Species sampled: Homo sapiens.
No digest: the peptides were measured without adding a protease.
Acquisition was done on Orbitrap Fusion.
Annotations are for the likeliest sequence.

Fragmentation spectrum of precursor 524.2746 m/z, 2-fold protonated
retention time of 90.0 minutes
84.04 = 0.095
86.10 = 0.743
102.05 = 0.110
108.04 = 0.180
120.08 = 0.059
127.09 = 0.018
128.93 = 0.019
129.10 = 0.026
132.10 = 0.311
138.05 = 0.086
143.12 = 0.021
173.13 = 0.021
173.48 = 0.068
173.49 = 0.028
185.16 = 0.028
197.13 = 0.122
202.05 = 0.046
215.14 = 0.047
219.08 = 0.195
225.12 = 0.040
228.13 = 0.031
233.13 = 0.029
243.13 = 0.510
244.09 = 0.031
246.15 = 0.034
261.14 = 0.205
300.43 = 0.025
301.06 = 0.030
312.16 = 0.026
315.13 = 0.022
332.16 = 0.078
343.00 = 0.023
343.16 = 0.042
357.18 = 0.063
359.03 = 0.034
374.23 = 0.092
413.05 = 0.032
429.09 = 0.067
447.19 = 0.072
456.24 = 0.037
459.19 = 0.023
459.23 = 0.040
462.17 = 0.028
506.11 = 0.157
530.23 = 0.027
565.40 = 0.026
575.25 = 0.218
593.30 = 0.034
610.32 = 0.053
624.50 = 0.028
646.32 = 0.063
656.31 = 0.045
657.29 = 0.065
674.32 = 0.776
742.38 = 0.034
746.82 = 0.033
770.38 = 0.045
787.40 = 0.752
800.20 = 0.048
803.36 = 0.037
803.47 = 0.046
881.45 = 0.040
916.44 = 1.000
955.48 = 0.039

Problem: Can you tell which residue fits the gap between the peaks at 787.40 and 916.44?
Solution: For a gap of 129.04, the match is glutamate (E), with residue mass 129.04.

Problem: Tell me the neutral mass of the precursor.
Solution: First m/z − 1.00728, then × 2: 1046.535 Da.

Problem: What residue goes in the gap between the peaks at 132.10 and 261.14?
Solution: The match is glutamate (E): gap 129.04, residue mass 129.04.

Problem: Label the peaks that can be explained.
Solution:
y1 +L 132.10
y2 +E 261.14
y3 +L 374.23
b2 +AM[+15.9949] 219.08
b3 +I 332.16
b4 +D 447.19
b5 +Q 575.25
b6 +V 674.32
b7 +L 787.40
b8 +E 916.44
y2-H2O 243.13
b6-CH4SO 610.32
b6-H2O 656.31
b6-NH3 657.29
b7-NH3 770.38
a6 646.32
internal QV 228.13
internal DQ 244.09
internal DQV 343.16
internal IDQ 357.18
internal IDQV 456.24
imm. E-H2O 84.04
imm. L/I 86.10
imm. E 102.05

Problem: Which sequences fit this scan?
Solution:
* AM[+15.9949]IDQVLEL 99%

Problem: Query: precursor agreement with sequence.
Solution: Referenced to the computed m/z of 524.2732, the error is +2.7 ppm.

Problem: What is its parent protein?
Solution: Hexosaminidase D (HEXD, Q8WVB3), residues 128 to 136.

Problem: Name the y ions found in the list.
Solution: y1, y2 and y3.

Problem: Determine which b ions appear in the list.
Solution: b2, b3, b4, b5, b6, b7 and b8.